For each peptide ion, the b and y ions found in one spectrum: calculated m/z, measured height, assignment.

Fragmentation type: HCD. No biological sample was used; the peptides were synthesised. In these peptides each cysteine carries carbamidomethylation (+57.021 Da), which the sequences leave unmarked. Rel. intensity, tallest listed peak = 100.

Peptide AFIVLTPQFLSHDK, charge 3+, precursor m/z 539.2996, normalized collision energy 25
(147.113,3) y1
(219.113,79) b2
(262.140,4) y2
(332.197,29) b3
(399.199,4) y3
(431.265,10) b4
(486.251,92) y8^2
(536.775,58) y9^2
(544.349,4) b5
(593.317,75) y10^2
(599.315,6) y5
(642.851,100) y11^2
(699.393,99) y12^2
(746.383,12) y6
(772.927,4) y13^2
(874.442,3) y7
(971.495,80) y8
(1072.542,22) y9
(1185.626,19) y10

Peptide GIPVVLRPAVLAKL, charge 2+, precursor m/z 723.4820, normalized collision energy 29
(171.113,4) b2
(260.197,18) y2
(268.166,4) b3
(331.234,8) y3
(367.234,3) b4
(416.774,3) b8^2
(444.318,4) y4
(452.292,1) b9^2
(466.302,3) b5
(540.369,1) y10^2
(638.429,100) y12^2
(711.476,4) y7
(735.488,6) b7
(832.540,5) b8
(867.577,2) y8
(980.661,5) y9
(1002.646,6) b10
(1079.730,5) y10
(1115.730,9) b11
(1178.798,2) y11
(1186.767,18) b12
(1275.851,9) y12

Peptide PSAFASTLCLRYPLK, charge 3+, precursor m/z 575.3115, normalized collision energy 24
(147.113,7) y1
(185.092,20) b2
(256.129,13) b3
(625.850,20) y10^2
(661.368,40) y11^2
(684.342,7) b12^2
(734.903,47) y12^2
(770.421,80) y13^2
(789.411,7) b14^2
(813.937,100) y14^2

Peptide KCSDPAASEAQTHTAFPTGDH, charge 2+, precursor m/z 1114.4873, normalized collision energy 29
(156.077,13) y1
(271.104,2) y2
(289.133,7) b2
(328.125,10) y3
(376.165,4) b3
(429.173,6) y4
(491.192,100) b4
(526.226,97) y5
(659.282,9) b6
(673.294,30) y6
(730.319,16) b7
(742.825,3) b14^2
(744.331,15) y7
(778.344,7) b15^2
(785.350,2) y15^2
(817.351,5) b8
(845.379,15) y8
(851.878,15) b16^2
(869.395,29) y17^2
(900.404,1) b17^2
(926.908,2) y18^2
(946.393,8) b9
(950.928,2) b18^2
(970.424,9) y19^2
(979.439,3) b19^2
(982.438,12) y9
(1017.431,6) b10
(1036.953,55) b20^2
(1050.440,14) y20^2
(1083.485,14) y10
(1145.489,7) b11
(1211.544,3) y11
(1246.537,3) b12
(1282.581,7) y12
(1383.596,4) b13
(1411.624,2) y13
(1484.643,2) b14
(1498.656,3) y14
(1555.681,2) b15
(1569.693,2) y15

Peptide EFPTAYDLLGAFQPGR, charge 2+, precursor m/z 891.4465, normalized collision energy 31
(175.119,4) y1
(232.140,2) y2
(277.118,11) b2
(329.193,57) y3
(546.256,6) b5
(604.320,23) y5
(675.357,19) y6
(709.319,3) b6
(732.379,100) y7
(753.391,40) y14^2
(826.925,2) y15^2
(845.463,47) y8
(937.430,4) b8
(958.547,30) y9
(1050.514,3) b9
(1073.574,45) y10
(1178.573,3) b11
(1236.637,43) y11
(1307.674,21) y12
(1408.722,10) y13
(1505.775,12) y14

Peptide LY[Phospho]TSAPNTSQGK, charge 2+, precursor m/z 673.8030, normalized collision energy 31
(147.113,2) y1
(204.134,8) y2
(332.193,6) y3
(357.121,72) b2
(366.188,3) y7^2
(419.225,10) y4
(458.169,23) b3
(520.273,7) y5
(545.201,7) b4
(616.238,6) b5
(634.315,6) y6
(731.368,100) y7
(802.405,20) y8
(889.437,25) y9
(990.485,44) y10
(1233.515,8) y11

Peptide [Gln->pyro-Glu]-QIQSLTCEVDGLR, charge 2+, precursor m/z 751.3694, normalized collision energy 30
(175.119,24) y1
(225.123,9) b2
(288.203,3) y2
(345.224,27) y3
(353.182,38) b3
(440.214,25) b4
(460.251,18) y4
(553.298,6) b5
(559.320,14) y5
(639.311,4) y11^2
(654.346,11) b6
(688.362,16) y6
(848.393,38) y7
(949.441,100) y8
(1062.525,13) y9
(1149.557,26) y10

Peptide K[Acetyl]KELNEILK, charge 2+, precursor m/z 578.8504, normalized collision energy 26
(147.113,41) y1
(260.197,41) y2
(299.208,49) b2
(373.281,12) y3
(392.714,12) b6^2
(428.250,15) b3
(449.256,16) b7^2
(493.798,12) y8^2
(502.324,3) y4
(505.798,2) b8^2
(541.334,4) b4
(616.366,9) y5
(729.451,23) y6
(784.420,22) b6
(858.493,100) y7
(897.504,51) b7
(986.588,21) y8
(1010.588,43) b8

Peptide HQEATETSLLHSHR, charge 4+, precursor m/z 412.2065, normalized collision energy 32
(175.119,50) y1
(266.125,49) b2
(268.638,40) y4^2
(284.130,7) b5^2
(312.178,20) y2
(325.180,25) y5^2
(381.722,18) y6^2
(395.167,86) b3
(399.210,72) y3
(425.238,37) y7^2
(466.204,58) b4
(475.762,45) y8^2
(536.269,100) y4
(540.283,16) y9^2
(567.252,9) b5
(590.807,4) y10^2
(649.353,48) y5
(762.437,13) y6
(849.469,17) y7

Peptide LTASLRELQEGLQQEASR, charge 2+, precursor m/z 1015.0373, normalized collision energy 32
(175.119,48) y1
(262.151,23) y2
(333.188,63) y3
(373.208,7) b4
(462.231,7) y4
(590.289,12) y5
(642.393,11) b6
(718.348,10) y6
(771.436,12) b7
(884.520,10) b8
(888.453,100) y8
(1012.579,30) b9
(1017.496,29) y9
(1141.621,59) b10
(1145.555,33) y10
(1198.643,9) b11
(1258.639,36) y11
(1311.727,18) b12
(1387.681,25) y12
(1439.785,9) b13

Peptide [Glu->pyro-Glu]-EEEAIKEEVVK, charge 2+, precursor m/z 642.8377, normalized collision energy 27
(147.113,91) y1
(241.082,21) b2
(246.181,51) y2
(345.250,17) y3
(366.219,4) y6^2
(370.124,56) b3
(422.761,10) y7^2
(441.162,100) b4
(458.279,34) y8^2
(470.717,1) b8^2
(474.292,16) y4
(520.251,1) b9^2
(522.800,29) y9^2
(554.246,24) b5
(587.322,1) y10^2
(603.335,31) y5
(682.341,1) b6
(731.430,63) y6
(811.383,8) b7
(844.514,16) y7
(915.551,6) y8
(940.426,17) b8
(1039.494,18) b9
(1044.594,1) y9
(1138.563,13) b10

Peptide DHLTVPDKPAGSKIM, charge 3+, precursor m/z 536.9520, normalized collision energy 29
(150.058,35) y1
(253.093,74) b2
(263.142,13) y2
(352.194,100) y7^2
(366.177,47) b3
(391.237,7) y3
(416.241,14) y8^2
(453.738,3) b8^2
(467.225,24) b4
(478.269,7) y4
(502.264,3) b9^2
(522.281,51) y10^2
(535.291,15) y5
(566.293,36) b5
(571.816,12) y11^2
(606.328,14) y6
(622.339,20) y12^2
(673.857,17) b13^2
(678.881,39) y13^2
(703.381,73) y7
(730.399,10) b14^2
(778.373,16) b7
(906.468,5) b8
(1043.555,15) y10

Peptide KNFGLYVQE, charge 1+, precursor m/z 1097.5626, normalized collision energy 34
(243.145,42) b2
(276.119,40) y2
(375.187,15) y3
(390.214,31) b3
(447.235,22) b4
(538.251,10) y4
(560.319,81) b5
(708.356,7) y6
(723.382,100) b6
(822.451,88) b7
(855.425,6) y7
(950.509,23) b8

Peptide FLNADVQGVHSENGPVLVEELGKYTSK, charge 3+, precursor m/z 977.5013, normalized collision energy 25
(994.010,50) y18^2
(1054.542,50) y9
(1072.055,100) y20^2
(1185.619,50) y22^2
(1335.672,100) y25^2